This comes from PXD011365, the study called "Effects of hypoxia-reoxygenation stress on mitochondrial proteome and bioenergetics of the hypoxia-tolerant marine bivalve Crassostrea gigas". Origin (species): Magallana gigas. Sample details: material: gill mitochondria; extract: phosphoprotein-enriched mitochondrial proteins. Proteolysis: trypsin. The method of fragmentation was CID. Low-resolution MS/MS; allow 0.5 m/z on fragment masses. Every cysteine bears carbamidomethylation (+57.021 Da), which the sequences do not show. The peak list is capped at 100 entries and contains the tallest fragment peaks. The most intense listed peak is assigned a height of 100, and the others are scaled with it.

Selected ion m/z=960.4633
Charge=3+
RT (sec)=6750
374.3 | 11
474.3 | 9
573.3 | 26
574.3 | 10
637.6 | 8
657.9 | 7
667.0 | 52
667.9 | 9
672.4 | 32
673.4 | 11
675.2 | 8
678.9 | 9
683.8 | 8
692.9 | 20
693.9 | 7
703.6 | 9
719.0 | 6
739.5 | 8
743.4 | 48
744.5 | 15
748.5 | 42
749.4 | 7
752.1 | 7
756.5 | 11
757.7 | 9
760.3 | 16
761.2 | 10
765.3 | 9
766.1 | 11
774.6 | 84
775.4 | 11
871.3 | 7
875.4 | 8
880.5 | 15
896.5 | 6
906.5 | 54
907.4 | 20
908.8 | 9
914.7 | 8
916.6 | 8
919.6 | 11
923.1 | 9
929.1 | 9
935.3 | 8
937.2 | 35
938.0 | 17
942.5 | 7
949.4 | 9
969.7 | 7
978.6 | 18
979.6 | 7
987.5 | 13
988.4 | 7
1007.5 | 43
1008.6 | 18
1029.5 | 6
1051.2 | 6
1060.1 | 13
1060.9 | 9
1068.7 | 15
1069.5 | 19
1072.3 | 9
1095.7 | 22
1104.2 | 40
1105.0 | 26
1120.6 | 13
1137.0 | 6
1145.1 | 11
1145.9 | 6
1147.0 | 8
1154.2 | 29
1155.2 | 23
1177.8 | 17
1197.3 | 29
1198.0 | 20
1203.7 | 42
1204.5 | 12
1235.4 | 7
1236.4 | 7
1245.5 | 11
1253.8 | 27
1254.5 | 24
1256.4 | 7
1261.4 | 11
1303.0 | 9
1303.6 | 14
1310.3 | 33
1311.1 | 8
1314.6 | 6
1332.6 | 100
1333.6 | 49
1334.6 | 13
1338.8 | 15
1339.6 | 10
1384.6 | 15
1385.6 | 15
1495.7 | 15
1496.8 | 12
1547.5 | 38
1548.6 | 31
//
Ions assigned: 474.3 = y5; 573.3 = y6 +V; 672.4 = y7 +V; 743.4 = y8 +A; 1007.5 = y10 +TY; 1120.6 = y11 +L; 1332.6 = y13 +PD; 667.0 = y13^2+; 1495.7 = y14 +Y; 748.5 = y14^2+; 1104.2 = y21^2+; 1197.3 = y22^2+ +W; 1253.8 = y23^2+ +I; 1303.6 = y24^2+ +V; 1384.6 = b12; 692.9 = b12^2+; 774.6 = b13^2+ +Y; 880.5 = b15^2+ +PD; 937.2 = b16^2+ +L; 987.5 = b17^2+ +T; 1154.2 = b20^2+ +YAV; 1203.7 = b21^2+ +V; 1310.3 = b23^2+ +NV; 1338.8 = b24^2+ +G; 657.9 = y13-H2O^2+; 739.5 = y14-H2O^2+; 765.3 = b13-H2O^2+; 871.3 = b15-H2O^2+; 978.6 = b17-H2O^2+; 1060.1 = b18-H2O^2+; 1145.1 = b20-H2O^2+; 906.5 = y9 or y17^2+; 574.3 = y6 iso1; 744.5 = y8 iso1; 1008.6 = y10 iso1; 1333.6 = y13 iso1; 1385.6 = b12 iso1; 1496.8 = y14 iso1
Matches:
  NCVIWGNHSSTQYPDLTYAVVNVGGK (prob. 0.99)
Calculated monoisotopic mass: 2878.3708 Da
Share of listed intensity explained: 59%
Cleavages seen: 15 of 25
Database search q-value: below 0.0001
From protein: Malate dehydrogenase (CGI_10015642, K1PU26)
Location: 178-203
Precursor neutral mass: 2878.368 Da
Residues whose order the peaks leave open: N1-C2, G6-Q12, P14-D15, N22-V23, G25-K26